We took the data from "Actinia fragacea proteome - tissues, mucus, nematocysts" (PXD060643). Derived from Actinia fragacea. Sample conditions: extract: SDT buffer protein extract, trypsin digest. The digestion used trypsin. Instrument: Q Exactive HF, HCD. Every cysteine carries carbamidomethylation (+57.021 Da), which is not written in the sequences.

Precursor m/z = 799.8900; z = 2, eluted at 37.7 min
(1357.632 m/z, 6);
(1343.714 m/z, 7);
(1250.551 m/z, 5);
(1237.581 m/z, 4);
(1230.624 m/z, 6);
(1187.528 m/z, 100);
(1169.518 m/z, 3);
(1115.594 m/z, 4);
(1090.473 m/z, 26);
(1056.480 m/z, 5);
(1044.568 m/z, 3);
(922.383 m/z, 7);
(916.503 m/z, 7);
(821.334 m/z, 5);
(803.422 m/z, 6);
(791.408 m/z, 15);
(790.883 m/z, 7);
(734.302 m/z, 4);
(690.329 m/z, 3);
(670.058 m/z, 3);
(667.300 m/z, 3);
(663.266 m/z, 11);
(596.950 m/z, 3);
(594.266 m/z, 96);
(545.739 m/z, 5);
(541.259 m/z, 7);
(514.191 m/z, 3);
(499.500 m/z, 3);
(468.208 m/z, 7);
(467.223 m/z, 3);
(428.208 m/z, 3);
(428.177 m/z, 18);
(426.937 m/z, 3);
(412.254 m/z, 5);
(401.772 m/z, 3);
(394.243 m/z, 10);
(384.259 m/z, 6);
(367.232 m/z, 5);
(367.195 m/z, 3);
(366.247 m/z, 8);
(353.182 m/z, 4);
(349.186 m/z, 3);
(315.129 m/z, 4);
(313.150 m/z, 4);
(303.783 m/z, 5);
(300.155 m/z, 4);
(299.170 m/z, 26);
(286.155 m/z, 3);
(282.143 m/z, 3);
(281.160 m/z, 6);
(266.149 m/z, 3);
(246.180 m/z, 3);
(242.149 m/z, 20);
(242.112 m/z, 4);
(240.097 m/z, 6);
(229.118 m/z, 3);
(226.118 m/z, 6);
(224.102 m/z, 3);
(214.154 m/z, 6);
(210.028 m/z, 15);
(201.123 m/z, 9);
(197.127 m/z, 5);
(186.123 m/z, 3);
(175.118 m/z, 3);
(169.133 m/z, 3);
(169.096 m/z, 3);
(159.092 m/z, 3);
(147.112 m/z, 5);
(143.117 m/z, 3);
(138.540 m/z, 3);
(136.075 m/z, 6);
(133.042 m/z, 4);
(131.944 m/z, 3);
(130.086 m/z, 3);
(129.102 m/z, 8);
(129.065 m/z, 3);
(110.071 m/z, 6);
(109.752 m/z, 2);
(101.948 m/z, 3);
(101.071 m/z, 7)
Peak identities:
* 175.118 = y1
* 663.266 = y5
* 734.302 = y6
* 821.334 = y7
* 922.383 = y8
* 1090.473 = y10
* 545.739 = y10 2+
* 1187.528 = y11
* 594.266 = y11 2+
* 1357.632 = y13
* 242.149 = b2
* 299.170 = b3
* 412.254 = b4
* 1169.518 = y11-H2O
* 281.160 = b3-H2O
* 282.143 = b3-NH3
* 394.243 = b4-H2O
* 101.071 = a1
* 214.154 = a2
* 384.259 = a4
* 790.883 = p-H2O 2+
* 169.096 = internal PA
* 266.149 = internal PPA
* 367.195 = internal PPAT
* 133.042 = Imm-C(cam)
Candidates, best first:
1. QLGLPPATSAPCCAR 0.99
PTMs: only the fixed ones; Elemental formula: C66H111N21O21S2; Mass error: -3.1 ppm; Intensity explained: 58%; Bonds covered: 9 of 14; From protein: Deleted in malignant brain tumors 1 protein-like (LOC116299051, A0A6P8I4Q3); Residues: 168-182; Neutral mass: 1597.765 Da
Probable co-eluting peptide: QQLDAQLTENNVVK, 2+, precursor 800.42. Ions: y1 147.112, y2 246.180, y7 803.422, y8 916.503, y9 1044.568, y10 1115.594, y11 1230.624, y12 1343.714